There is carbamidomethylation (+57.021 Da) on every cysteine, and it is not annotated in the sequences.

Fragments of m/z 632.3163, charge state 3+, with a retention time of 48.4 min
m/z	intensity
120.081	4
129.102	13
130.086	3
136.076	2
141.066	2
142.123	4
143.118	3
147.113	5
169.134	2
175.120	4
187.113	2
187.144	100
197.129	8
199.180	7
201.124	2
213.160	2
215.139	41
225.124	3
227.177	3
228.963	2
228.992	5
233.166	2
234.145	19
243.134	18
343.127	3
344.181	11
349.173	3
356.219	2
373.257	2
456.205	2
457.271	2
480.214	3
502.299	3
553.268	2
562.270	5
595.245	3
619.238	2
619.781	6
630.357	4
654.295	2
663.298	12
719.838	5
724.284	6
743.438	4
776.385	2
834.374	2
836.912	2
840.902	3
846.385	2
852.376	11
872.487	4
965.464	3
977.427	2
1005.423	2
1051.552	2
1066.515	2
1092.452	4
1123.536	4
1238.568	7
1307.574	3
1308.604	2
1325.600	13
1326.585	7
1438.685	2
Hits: {"TIELISN(+0.98)GTIKEDMDSK": 0.99}
Modified residues: deamidation on N7
Formula: C79H135N19O32S
Calculated monoisotopic mass: 1893.9241 Da
Cleavages seen: 15 of 16
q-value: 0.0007
Neutral mass: 1893.927 Da
Order not shown by the fragments: T1-I2
Explained peaks: 129.102 is y1-H2O | 130.086 is y1-NH3 | 147.113 is y1 | 187.144 is a2 | 197.129 is b2-H2O | 199.180 is internal LI-CO | 201.124 is internal IS | 215.139 is b2 | 225.124 is internal IE-H2O | 227.177 is internal LI | 234.145 is y2 | 243.134 is internal IE | 344.181 is b3 | 349.173 is y3 | 356.219 is internal IEL | 457.271 is b4 | 480.214 is y4 | 553.268 is y10-H2O^2 | 562.270 is y10^2 | 595.245 is y5 | 619.781 is y11^2 | 654.295 is y12-H2O^2 | 663.298 is y12^2 | 719.838 is y13^2 | 724.284 is y6 | 776.385 is y14^2 | 834.374 is y7-H2O | 840.902 is y15^2 | 852.376 is y7 | 965.464 is y8 | 1066.515 is y9 | 1123.536 is y10 | 1238.568 is y11 | 1307.574 is y12-H2O | 1325.600 is y12 | 1438.685 is y13

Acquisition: The sample: organism: Metallosphaera javensis; material: whole cells; treatment: none (host monoculture). The protease here was trypsin. The fragmentation method was HCD, and the measurements were made on Orbitrap Exploris 480.